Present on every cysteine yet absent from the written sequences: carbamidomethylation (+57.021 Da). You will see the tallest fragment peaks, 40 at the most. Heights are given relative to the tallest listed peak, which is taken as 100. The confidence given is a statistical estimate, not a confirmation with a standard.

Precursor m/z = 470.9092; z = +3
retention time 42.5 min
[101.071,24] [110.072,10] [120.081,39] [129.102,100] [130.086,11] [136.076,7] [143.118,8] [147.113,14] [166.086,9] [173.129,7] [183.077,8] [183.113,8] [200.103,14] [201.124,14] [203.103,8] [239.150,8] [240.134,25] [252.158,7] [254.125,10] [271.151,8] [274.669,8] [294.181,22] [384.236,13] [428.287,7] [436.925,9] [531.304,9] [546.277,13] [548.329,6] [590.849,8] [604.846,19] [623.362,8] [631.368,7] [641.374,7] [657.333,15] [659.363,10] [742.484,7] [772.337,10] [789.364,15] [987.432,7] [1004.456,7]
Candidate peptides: {"LNRFQQDSQKF": "99%"}
PTMs: none
Molecular formula: C62H95N19O19
Mass error: +0.4 ppm
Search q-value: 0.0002
Species: Mus musculus
Precursor neutral mass: 1409.706 Da
Fragment assignments: 120.081 (imm(F)) | 101.071 (imm(Q)) | 294.181 (y2) | 384.236 (b3) | 659.363 (b5) | 166.086 (y1) | 531.304 (b4) | 631.368 (a5)

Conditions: Sample: Mus musculus. Epithelial cells were lysed in boiling SDS buffer, digested with LysC by FASP and fractionated by SAX into pH fractions. Mucus samples were prepared by FASP with guanidinium chloride. Analysis was by nanoLC-MS/MS on a Q Exactive. Sample conditions: fraction: SAX fraction pH 11. The data were collected using HCD fragmentation.